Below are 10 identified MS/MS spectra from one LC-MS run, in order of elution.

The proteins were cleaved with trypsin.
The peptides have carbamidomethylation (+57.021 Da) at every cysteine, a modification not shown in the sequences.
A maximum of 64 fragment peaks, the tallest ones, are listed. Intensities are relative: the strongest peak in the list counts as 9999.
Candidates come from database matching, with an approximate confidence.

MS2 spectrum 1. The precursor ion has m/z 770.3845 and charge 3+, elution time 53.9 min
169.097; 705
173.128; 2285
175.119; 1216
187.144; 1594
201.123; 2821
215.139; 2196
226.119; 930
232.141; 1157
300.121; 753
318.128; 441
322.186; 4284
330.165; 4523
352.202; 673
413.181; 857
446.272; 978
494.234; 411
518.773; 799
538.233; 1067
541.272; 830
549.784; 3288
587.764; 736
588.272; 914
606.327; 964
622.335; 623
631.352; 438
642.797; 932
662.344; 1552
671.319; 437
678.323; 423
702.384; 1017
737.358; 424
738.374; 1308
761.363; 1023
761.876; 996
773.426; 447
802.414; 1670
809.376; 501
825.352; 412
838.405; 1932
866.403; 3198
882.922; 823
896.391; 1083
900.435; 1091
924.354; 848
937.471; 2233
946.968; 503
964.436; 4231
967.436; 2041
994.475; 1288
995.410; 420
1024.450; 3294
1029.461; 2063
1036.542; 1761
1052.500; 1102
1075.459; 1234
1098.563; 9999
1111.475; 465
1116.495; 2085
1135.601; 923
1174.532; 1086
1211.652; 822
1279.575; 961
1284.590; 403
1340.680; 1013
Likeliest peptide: TSEVKNDGDEVVVVTDKGDFR (confidence 0.90)
Modifications: none
Order not shown by the fragments: T1-E3, D7-E10, G18-D19
Peak labels: 330.17 b6++, 322.19 y2, 937.47 y8, 838.41 y7, 1036.54 y9, 994.48 b19++, 1075.46 b10, 175.12 y1, 1052.50 y19-NH3++, 1174.53 b11, 538.23 b10++, 1135.60 y10, 882.92 y16++, 518.77 y9++, 300.12 b3-H2O, 587.76 b11++, 622.34 y5, 946.97 y17++, 318.13 b3, 737.36 y6, 678.32 b13-NH3++, 494.23 y4
Further peaks fit a co-eluting peptide: TVELPNNAATQGAVR (2+), giving 201.12 b2, 631.35 y6, 702.38 y7, 773.43 y8, 1098.56 y11, 1211.65 y12

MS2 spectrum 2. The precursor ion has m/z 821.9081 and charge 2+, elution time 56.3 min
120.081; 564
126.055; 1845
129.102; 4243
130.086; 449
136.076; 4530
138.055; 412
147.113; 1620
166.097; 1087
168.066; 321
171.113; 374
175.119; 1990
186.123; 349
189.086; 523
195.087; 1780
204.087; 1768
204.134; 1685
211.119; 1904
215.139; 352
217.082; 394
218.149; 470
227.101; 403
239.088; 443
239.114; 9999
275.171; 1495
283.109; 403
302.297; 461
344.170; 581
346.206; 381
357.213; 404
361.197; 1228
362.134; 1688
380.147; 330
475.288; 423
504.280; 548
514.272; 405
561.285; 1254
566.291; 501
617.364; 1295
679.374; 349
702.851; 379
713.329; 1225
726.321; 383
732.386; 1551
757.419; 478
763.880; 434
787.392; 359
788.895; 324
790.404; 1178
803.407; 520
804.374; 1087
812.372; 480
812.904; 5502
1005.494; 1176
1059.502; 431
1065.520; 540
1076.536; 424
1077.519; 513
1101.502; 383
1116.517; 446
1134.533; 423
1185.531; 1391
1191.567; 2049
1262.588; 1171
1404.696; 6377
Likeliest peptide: HTPEIEEQLGYAAGK (confidence 0.99)
Modifications: none
Order not shown by the fragments: H1-T2, P3-I5, E6-Q8
Peak labels: 239.11 b2, 1404.70 y13, 812.90 precursor-H2O++, 136.08 immonium Y, 129.10 y1-H2O, 211.12 a2, 204.13 y2, 147.11 y1, 275.17 y3, 790.40 y8-NH3, 1065.52 y10, 1077.52 b9, 566.29 y6, 130.09 y1-NH3, 1059.50 b9-H2O, 1134.53 b10, 227.10 int(PE), 346.21 y4, 702.85 y13++, 171.11 int(LG), 679.37 y7, 186.12 y2-H2O

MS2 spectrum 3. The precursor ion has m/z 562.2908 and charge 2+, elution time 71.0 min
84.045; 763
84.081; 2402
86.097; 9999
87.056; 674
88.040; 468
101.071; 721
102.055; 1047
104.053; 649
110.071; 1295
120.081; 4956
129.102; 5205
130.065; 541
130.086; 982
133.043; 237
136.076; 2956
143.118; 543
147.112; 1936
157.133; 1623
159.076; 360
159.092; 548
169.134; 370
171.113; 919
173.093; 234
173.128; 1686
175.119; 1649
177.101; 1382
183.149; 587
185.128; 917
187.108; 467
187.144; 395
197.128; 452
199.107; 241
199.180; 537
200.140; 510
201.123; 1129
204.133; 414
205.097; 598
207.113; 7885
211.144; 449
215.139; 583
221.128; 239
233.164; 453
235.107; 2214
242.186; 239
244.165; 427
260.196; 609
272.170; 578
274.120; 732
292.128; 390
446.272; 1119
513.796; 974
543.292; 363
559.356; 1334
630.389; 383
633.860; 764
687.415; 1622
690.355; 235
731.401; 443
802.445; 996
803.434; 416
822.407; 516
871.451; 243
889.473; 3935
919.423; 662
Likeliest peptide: SFSDGALSIAR (confidence 0.99)
Modifications: none
Order not shown by the fragments: S1-F2, S8-A10
Peak labels: 86.10 immonium L/I, 207.11 a2, 120.08 immonium F, 889.47 y9, 235.11 b2, 173.13 int(LS-CO), 175.12 y1, 157.13 int(AL-CO), 687.42 y7, 559.36 y5, 201.12 int(LS), 446.27 y4, 802.45 y8, 185.13 int(AL), 88.04 immonium D, 630.39 y6

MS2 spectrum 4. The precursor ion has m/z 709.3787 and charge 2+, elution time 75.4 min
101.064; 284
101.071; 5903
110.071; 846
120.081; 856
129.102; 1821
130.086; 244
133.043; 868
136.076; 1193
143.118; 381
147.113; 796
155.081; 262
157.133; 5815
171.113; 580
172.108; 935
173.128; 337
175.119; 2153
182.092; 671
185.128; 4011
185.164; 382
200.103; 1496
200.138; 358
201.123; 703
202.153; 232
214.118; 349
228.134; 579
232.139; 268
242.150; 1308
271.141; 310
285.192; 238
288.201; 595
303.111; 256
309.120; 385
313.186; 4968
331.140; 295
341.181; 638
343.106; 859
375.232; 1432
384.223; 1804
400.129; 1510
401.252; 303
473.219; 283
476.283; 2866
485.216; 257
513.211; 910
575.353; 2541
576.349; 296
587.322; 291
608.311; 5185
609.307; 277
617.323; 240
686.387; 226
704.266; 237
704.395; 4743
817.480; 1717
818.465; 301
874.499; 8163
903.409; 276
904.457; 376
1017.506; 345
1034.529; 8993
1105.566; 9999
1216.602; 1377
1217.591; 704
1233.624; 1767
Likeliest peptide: ALQACGLEVTSIR (confidence 0.99)
Modifications: only the fixed ones
Order not shown by the fragments: A1-L2
Peak labels: 1105.57 y10, 1034.53 y9, 874.50 y8, 101.07 immonium Q, 157.13 a2, 608.31 y11-H2O++, 313.19 b3, 704.40 y6, 185.13 b2, 476.28 y4, 575.35 y5, 175.12 y1, 384.22 b4, 1233.62 y11, 817.48 y7, 200.10 int(QA), 375.23 y3, 1216.60 y11-NH3, 242.15 int(LQ), 172.11 int(QA-CO), 133.04 immonium C(cam), 201.12 int(VT), 288.20 y2, 171.11 int(GL), 143.12 int(GL-CO), 1017.51 y9-NH3, 173.13 int(VT-CO), 331.14 int(CGL), 473.22 int(LQAC), 617.32 y11++, 285.19 a3, 686.39 y6-H2O

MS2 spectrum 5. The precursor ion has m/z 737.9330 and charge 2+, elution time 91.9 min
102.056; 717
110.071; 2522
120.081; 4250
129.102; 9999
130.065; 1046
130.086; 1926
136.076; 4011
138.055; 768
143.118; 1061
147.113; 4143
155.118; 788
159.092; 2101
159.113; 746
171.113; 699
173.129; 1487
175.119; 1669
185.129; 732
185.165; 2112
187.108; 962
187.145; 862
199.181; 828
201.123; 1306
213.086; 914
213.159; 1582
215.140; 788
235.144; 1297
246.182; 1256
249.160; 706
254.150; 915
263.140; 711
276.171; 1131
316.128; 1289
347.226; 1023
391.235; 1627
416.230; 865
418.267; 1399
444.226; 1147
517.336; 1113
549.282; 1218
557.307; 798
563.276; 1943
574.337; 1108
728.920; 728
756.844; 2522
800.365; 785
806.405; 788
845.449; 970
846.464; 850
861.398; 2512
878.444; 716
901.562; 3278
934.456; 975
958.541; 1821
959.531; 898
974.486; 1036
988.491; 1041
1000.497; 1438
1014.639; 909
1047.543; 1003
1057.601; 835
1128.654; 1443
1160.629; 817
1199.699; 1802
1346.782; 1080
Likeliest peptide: KFANIGDVIVATVK (confidence 0.99)
Modifications: none
Order not shown by the fragments: A3-N4, G6-V8
Peak labels: 129.10 y1-H2O, 120.08 immonium F, 147.11 y1, 130.09 y1-NH3, 958.54 b9, 1199.70 y12, 1128.65 b11, 418.27 y4, 246.18 y2, 444.23 b4-NH3, 276.17 b2, 517.34 y5, 574.34 b5, 1346.78 y13, 347.23 y3, 845.45 b8, 1014.64 y10, 1057.60 b10, 557.31 b5-NH3, 728.92 precursor-H2O++

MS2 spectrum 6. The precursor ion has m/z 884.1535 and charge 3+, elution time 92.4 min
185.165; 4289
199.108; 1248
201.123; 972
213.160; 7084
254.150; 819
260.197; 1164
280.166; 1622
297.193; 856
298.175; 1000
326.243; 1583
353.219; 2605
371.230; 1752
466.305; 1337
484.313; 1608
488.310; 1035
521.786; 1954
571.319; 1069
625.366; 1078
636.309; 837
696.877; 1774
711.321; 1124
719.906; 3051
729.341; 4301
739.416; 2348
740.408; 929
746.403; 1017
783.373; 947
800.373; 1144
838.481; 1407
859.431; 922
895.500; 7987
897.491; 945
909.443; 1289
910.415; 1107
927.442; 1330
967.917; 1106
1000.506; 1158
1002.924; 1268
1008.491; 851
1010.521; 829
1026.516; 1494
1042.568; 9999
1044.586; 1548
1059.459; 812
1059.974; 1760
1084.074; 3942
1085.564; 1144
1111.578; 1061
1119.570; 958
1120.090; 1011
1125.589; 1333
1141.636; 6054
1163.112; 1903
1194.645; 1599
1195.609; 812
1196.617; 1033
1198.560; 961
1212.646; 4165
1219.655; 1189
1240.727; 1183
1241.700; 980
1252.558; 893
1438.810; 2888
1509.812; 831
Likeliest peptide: VLISAPAKDDTTPTVVFGVNHDILK (confidence 0.99)
Modifications: none
Order not shown by the fragments: V1-L2, S4-A5, P6-T12, P13-V15, D22-I23, L24-K25
Peak labels: 1042.57 y9, 895.50 y8, 213.16 b2, 1141.64 y10, 185.17 a2, 1212.65 b12, 1084.07 y20++, 719.91 y13++, 1438.81 y13, 739.42 y6, 521.79 y9++, 1163.11 y22++, 696.88 b14-H2O++, 280.17 int(PTV-H2O), 484.31 b5, 1194.65 b12-H2O, 326.24 b3, 838.48 y7, 466.31 b5-H2O, 199.11 int(TP), 1219.66 y23++, 260.20 y2, 625.37 y5, 571.32 y10++, 488.31 y4, 1196.62 b12-NH3 13C, 746.40 b15-H2O++, 298.18 int(PTV), 201.12 int(IS), 297.19 int(PAK), 1509.81 b15, 1195.61 b12-NH3

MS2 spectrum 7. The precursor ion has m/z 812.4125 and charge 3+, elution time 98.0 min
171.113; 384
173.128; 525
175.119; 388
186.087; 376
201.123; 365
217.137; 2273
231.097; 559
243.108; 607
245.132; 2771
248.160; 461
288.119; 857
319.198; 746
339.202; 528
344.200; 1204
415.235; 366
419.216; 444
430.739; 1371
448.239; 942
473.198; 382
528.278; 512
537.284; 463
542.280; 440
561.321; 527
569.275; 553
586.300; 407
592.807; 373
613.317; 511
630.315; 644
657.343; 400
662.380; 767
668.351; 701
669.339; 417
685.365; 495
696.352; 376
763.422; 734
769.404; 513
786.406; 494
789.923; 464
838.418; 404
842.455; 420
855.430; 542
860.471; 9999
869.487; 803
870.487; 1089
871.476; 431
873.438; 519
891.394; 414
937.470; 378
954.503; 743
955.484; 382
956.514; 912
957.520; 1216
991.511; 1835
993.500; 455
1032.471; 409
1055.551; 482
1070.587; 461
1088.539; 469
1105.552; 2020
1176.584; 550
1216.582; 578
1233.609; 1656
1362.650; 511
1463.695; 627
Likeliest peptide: MLVANGVTSVTEGANMPTTLEATK (confidence 0.99)
Modifications: none
Order not shown by the fragments: M1-L2, N5-G6, T23-K24
Peak labels: 860.47 y8, 245.13 b2, 217.14 a2, 1105.55 y10, 991.51 y9, 1233.61 y12, 430.74 y8++, 344.20 b3, 448.24 y4, 288.12 int(TEG), 662.38 y6, 319.20 y3, 954.50 b10-H2O, 763.42 y7, 668.35 b7-NH3, 1463.70 y14, 243.11 int(ANG), 1216.58 y12-NH3, 231.10 int(TE), 569.28 b6-NH3, 1176.58 y11, 855.43 b9-H2O, 561.32 y5, 173.13 int(VT-CO), 873.44 b9, 1362.65 y13, 613.32 int(PTTLEA), 685.37 b7, 786.41 b8, 1055.55 b11-H2O, 1088.54 y10-NH3, 248.16 y2, 542.28 int(PTTLE), 842.46 y8-H2O, 586.30 b6, 171.11 int(VA), 955.48 b10-NH3, 186.09 int(AN), 415.24 b4, 201.12 int(VT)

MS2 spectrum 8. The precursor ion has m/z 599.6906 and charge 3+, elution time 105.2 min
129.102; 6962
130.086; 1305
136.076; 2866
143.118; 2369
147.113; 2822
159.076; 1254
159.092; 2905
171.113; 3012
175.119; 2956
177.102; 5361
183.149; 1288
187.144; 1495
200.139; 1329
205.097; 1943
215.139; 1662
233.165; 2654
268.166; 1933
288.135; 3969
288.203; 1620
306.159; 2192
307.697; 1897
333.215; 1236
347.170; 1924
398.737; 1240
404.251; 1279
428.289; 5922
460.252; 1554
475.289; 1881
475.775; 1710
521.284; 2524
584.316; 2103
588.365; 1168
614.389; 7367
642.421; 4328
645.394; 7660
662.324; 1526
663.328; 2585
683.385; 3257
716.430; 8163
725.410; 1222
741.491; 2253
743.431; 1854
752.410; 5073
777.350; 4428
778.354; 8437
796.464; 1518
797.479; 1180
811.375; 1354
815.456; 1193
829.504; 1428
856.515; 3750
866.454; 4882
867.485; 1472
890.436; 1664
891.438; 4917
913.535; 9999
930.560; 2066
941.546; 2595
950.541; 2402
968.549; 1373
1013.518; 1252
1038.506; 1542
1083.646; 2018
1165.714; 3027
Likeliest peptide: NKQNVVLATIAGLSQLK (confidence 0.99)
Modifications: none
Order not shown by the fragments: N1-V5, S14-L16
Peak labels: 913.54 y9-NH3, 716.43 y7, 645.39 y6, 129.10 y1-H2O, 177.10 b3-H2O++, 683.39 b6, 147.11 y1, 950.54 b9-H2O, 584.32 b5, 930.56 y9, 475.29 y4, 475.78 b9-H2O++, 796.46 b7, 829.50 y8, 968.55 b9, 130.09 y1-NH3, 398.74 b7++, 588.37 y5

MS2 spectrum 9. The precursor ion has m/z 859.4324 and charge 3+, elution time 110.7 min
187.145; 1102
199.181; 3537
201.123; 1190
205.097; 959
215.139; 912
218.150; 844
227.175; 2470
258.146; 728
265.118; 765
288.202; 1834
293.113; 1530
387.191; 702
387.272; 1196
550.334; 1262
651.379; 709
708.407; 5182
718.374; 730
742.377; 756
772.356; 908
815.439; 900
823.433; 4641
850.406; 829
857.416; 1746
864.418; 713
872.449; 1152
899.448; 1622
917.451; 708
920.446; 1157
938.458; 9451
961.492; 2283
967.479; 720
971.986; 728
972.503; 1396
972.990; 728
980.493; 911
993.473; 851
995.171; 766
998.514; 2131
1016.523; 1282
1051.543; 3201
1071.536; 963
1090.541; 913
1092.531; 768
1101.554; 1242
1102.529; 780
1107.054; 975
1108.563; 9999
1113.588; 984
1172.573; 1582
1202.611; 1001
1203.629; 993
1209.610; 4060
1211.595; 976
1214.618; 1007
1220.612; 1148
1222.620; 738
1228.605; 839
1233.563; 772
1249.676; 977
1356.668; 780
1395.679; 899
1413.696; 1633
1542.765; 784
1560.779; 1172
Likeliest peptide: ILSTNTEGTVFGFTGLDDGTYVLR (confidence 0.99)
Modifications: none
Order not shown by the fragments: S3-T9, L23-R24
Peak labels: 1108.56 y10, 938.46 y8, 708.41 y6, 823.43 y7, 1209.61 y11, 199.18 a2, 1051.54 y9, 227.18 b2, 998.51 b10-H2O, 288.20 y2, 1413.70 y13, 899.45 b9-H2O, 1016.52 b10, 550.33 y4, 387.27 y3, 201.12 int(LS), 1560.78 y14, 920.45 y8-H2O, 1220.61 b12, 1202.61 b12-H2O, 205.10 int(FG), 1090.54 y10-H2O, 1395.68 y13-H2O, 1542.77 y14-H2O, 1356.67 y12, 265.12 int(TY), 258.15 int(GTV), 651.38 y5, 917.45 b9

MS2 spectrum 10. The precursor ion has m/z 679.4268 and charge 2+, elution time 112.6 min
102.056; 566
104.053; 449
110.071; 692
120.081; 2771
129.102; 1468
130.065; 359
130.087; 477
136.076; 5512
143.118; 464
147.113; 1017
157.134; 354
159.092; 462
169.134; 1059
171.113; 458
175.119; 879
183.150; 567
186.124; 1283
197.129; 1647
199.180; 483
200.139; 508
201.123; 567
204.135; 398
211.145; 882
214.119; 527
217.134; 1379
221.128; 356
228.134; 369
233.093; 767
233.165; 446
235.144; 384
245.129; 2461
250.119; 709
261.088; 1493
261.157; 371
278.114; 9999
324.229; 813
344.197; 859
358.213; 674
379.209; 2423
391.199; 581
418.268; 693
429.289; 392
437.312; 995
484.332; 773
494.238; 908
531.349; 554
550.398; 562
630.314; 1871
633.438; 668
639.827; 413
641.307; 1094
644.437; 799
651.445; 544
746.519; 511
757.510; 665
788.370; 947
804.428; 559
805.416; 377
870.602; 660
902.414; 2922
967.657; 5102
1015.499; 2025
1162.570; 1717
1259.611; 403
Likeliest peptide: YNIPLILITLGK (confidence 0.99)
Modifications: none
Order not shown by the fragments: Y1-N2, T9-L10
Peak labels: 278.11 b2, 136.08 immonium Y, 967.66 y9, 261.09 b2-NH3, 129.10 y1-H2O, 186.12 y2-H2O, 147.11 y1, 437.31 int(IPLI), 324.23 int(IPL), 644.44 y6, 484.33 y9++, 250.12 a2, 418.27 y4, 870.60 y8, 391.20 b3, 550.40 int(PLILI), 531.35 y5, 651.45 int(PLILIT), 130.09 y1-NH3, 204.14 y2
Further peaks fit a co-eluting peptide: VPFINFFDGFR (2+), giving 175.12 y1, 197.13 b2, 344.20 b3, 379.21 y3, 494.24 y4, 641.31 y5, 788.37 y6, 902.41 y7, 1015.50 y8, 1162.57 y9